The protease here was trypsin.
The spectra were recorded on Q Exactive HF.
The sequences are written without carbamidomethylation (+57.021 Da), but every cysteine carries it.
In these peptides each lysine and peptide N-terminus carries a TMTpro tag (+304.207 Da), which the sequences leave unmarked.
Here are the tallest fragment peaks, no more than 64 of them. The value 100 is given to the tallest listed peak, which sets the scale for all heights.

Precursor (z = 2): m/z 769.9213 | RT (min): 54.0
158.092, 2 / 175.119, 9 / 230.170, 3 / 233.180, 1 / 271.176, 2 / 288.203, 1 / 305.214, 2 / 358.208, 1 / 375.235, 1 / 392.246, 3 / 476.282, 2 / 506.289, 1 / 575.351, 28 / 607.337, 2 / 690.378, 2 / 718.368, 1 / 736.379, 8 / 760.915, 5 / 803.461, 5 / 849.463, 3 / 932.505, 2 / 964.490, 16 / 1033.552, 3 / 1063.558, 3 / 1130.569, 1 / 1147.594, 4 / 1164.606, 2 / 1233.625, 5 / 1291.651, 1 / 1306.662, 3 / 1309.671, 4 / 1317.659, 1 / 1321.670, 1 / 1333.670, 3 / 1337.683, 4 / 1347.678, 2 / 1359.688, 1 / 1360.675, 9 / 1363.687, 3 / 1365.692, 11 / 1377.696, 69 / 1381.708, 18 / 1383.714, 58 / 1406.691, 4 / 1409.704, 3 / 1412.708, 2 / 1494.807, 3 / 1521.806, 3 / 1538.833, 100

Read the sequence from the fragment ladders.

For precursor m/z 769.9213 and charge 2+: neutral mass 1537.828 Da.

We read the y series from the C-terminus, starting from water plus a proton (19.018):
y1 175.119: +156.101 = R
y2 288.203: +113.084 = L/I
y3 375.235: +87.032 = S
y4 476.282: +101.047 = T
y5 575.351: +99.069 = V
y6 690.378: +115.027 = D
y7 803.461: +113.083 = L/I
y8 932.505: +129.044 = E
y9 1033.552: +101.047 = T
y10 1147.594: +114.042 = N
Interval from the last y ion to the full peptide (MH+): 391.24 = S with the terminal +304.21

Here is the b series, read from the N-terminus and starting from a proton (1.007):
b1 392.246: +391.239 = S with the terminal +304.21
b2 506.289: +114.043 = N
b3 607.337: +101.048 = T
b4 736.379: +129.042 = E
b5 849.463: +113.084 = L/I
b6 964.490: +115.027 = D
b7 1063.558: +99.068 = V
b8 1164.606: +101.048 = T
From the last b ion to the whole peptide (MH+ - H2O): 356.22 = an unassigned stretch

Calculated mass 1537.827 Da; matched peptide SNTEIDVTSLR. The ladders do not distinguish L from I.

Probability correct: 0.99
Interpreted peaks:
158.092: y1-NH3
175.119: y1
271.176: y2-NH3
288.203: y2
305.214: intact tag
358.208: y3-NH3
375.235: y3
392.246: b1
476.282: y4
506.289: b2
575.351: y5
607.337: b3
690.378: y6
718.368: b4-H2O
736.379: b4
760.915: parent-H2O++
803.461: y7
849.463: b5
932.505: y8
964.490: b6
1033.552: y9
1063.558: b7
1130.569: y10-NH3
1147.594: y10
1164.606: b8
1233.625: b9-H2O
1538.833: parent